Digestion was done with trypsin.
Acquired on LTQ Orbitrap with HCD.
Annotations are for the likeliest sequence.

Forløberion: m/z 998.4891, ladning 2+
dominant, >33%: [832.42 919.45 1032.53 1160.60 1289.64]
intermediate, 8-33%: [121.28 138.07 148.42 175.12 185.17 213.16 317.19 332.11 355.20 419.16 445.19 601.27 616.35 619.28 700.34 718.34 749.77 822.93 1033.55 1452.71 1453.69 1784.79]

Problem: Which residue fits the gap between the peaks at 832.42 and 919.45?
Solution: For a gap of 87.03, the match is serine (S), with residue mass 87.03.

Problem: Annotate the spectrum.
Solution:
175.12,y1 +R
317.19,y3 +AA
616.35,y6 +GLE
832.42,y8 +SE
919.45,y9 +S
1032.53,y10 +L
1160.60,y11 +Q
1289.64,y12 +E
1452.71,y13 +Y
213.16,b2 +LV
718.34,y13-NH3(2+)
185.17,a2
332.11,int(SDE)

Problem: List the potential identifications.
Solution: LVSDEYEQLSSEGLEAAR (99%)

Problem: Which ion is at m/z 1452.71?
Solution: The peak at m/z 1452.71 is y13: the last 13 residues (YEQLSSEGLEAAR), charge 1+.